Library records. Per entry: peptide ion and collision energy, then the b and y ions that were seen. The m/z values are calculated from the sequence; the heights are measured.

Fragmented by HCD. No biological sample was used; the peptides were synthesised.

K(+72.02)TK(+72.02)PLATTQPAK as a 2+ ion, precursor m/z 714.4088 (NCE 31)
926.53 | 100 [y_9]
315.20 | 40 [y_3]
502.29 | 31 [b_3]
563.83 | 18 [y_10++]
302.17 | 17 [b_2]
1126.65 | 14 [y_10]
716.39 | 12 [y_7]
147.11 | 11 [y_1]
645.36 | 10 [y_6]
1227.69 | 7 [y_11]
829.48 | 6 [y_8]
463.77 | 5 [y_9++]
544.31 | 5 [y_5]
218.15 | 5 [y_2]
443.26 | 4 [y_4]
783.46 | 1 [b_6]
599.34 | 1 [b_4]
712.42 | 1 [b_5]
1113.61 | 1 [b_9]
493.28 | 1 [b_8++]
985.56 | 1 [b_8]
884.51 | 1 [b_7]
557.31 | 1 [b_9++]
392.23 | 1 [b_6++]

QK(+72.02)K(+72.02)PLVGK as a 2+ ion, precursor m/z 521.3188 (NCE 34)
204.13 | 100 [y_2]
513.34 | 83 [y_5]
303.20 | 53 [y_3]
147.11 | 50 [y_1]
713.46 | 34 [y_6]
329.18 | 29 [b_2]
529.30 | 21 [b_3]
416.29 | 13 [y_4]
739.43 | 6 [b_5]
913.57 | 4 [y_7]
895.52 | 4 [b_7]

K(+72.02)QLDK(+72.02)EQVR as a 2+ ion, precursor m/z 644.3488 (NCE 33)
959.52 | 100 [y_7]
846.43 | 46 [y_6]
329.18 | 33 [b_2]
731.40 | 27 [y_5]
1087.57 | 25 [y_8]
175.12 | 17 [y_1]
531.29 | 11 [y_4]
402.25 | 9 [y_3]
442.27 | 9 [b_3]
274.19 | 4 [y_2]
557.29 | 3 [b_4]
757.41 | 1 [b_5]
1014.51 | 1 [b_7]
366.21 | 1 [y_5++]
1113.58 | 1 [b_8]
480.26 | 1 [y_7++]
886.45 | 1 [b_6]
423.72 | 1 [y_6++]
266.15 | 1 [y_4++]

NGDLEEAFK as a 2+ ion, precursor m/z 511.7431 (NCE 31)
494.26 | 100 [y_4]
623.30 | 96 [y_5]
172.07 | 91 [b_2]
736.39 | 87 [y_6]
147.11 | 75 [y_1]
908.44 | 59 [y_8]
851.41 | 52 [y_7]
365.22 | 51 [y_3]
294.18 | 48 [y_2]
287.10 | 46 [b_3]
368.70 | 11 [y_6++]
312.16 | 9 [y_5++]
426.21 | 7 [y_7++]
400.18 | 5 [b_4]
454.72 | 3 [y_8++]
729.30 | 1 [b_7]
529.23 | 1 [b_5]
658.27 | 1 [b_6]
876.37 | 1 [b_8]

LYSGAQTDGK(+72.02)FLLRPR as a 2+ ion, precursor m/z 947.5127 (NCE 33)
529.83 | 100 [y_8++]
1058.65 | 31 [y_8]
272.17 | 23 [y_2]
175.12 | 19 [y_1]
809.44 | 18 [y_14++]
277.15 | 11 [b_2]
765.92 | 8 [y_13++]
836.38 | 7 [b_8]
1173.67 | 6 [y_9]
1622.85 | 5 [b_14]
654.44 | 5 [y_5]
890.97 | 5 [y_15++]
364.19 | 3 [b_3]

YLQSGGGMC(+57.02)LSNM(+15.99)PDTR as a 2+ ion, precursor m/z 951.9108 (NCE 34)
276.17 | 100 [y_2]
488.25 | 37 [y_4]
175.12 | 29 [y_1]
277.15 | 26 [b_2]
836.36 | 19 [y_7]
949.44 | 16 [y_8]
405.21 | 15 [b_3]
1354.55 | 10 [y_12]
749.32 | 10 [y_6]

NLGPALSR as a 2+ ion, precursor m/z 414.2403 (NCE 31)
600.35 | 100 [y_6]
228.13 | 31 [b_2]
543.32 | 25 [y_5]
175.12 | 24 [y_1]
272.17 | 15 [y_5++]
285.16 | 7 [b_3]
713.43 | 5 [y_7]
446.27 | 5 [y_4]
262.15 | 4 [y_2]
375.24 | 3 [y_3]
300.68 | 1 [y_6++]
453.25 | 1 [b_5]
566.33 | 1 [b_6]
382.21 | 1 [b_4]

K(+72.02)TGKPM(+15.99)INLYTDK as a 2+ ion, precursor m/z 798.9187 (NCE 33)
1110.55 | 100 [y_9]
363.19 | 65 [y_3]
302.17 | 58 [b_2]
262.14 | 49 [y_2]
147.11 | 48 [y_1]
526.25 | 43 [y_4]
359.19 | 23 [b_3]
1295.67 | 22 [y_11]
753.38 | 21 [y_6]
487.29 | 21 [b_4]
555.78 | 20 [y_9++]
1071.59 | 18 [b_9]
866.46 | 15 [y_7]
479.75 | 13 [b_8++]
958.50 | 13 [b_8]
639.33 | 9 [y_5]
536.30 | 8 [b_9++]
1450.72 | 8 [b_12]
698.86 | 8 [y_12++]
648.34 | 7 [y_11++]
1234.65 | 7 [b_10]

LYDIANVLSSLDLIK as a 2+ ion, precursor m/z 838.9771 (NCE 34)
392.18 | 100 [b_3]
888.54 | 38 [y_8]
775.46 | 38 [y_7]
277.15 | 30 [b_2]
147.11 | 26 [y_1]
1172.69 | 26 [y_11]
1101.65 | 23 [y_10]
260.20 | 22 [y_2]
373.28 | 21 [y_3]
688.42 | 17 [y_6]
488.31 | 16 [y_4]
987.61 | 15 [y_9]
1400.80 | 8 [y_13]
601.39 | 7 [y_5]

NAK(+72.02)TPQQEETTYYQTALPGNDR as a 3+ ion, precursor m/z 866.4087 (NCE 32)
558.26 | 100 [y_5]
175.12 | 61 [y_1]
1098.51 | 34 [b_9]
1097.52 | 28 [b_19++]
742.38 | 22 [y_7]
386.20 | 21 [b_3]
671.35 | 18 [y_6]
843.43 | 16 [y_8]
487.25 | 15 [b_4]
1134.55 | 12 [y_10]
186.09 | 11 [b_2]
971.49 | 10 [y_9]
1297.62 | 8 [y_11]
567.78 | 7 [y_10++]
928.42 | 7 [b_15++]
290.15 | 6 [y_2]
404.19 | 6 [y_3]
712.36 | 6 [b_6]
732.34 | 3 [b_12++]
879.40 | 3 [y_15++]
1300.60 | 3 [b_11]
969.46 | 3 [b_8]
422.22 | 2 [y_8++]
1398.66 | 2 [y_12]
649.31 | 2 [y_11++]
1055.99 | 1 [y_18++]
943.43 | 1 [y_16++]
279.64 | 1 [y_5++]
750.36 | 1 [y_13++]
1885.86 | 1 [y_16]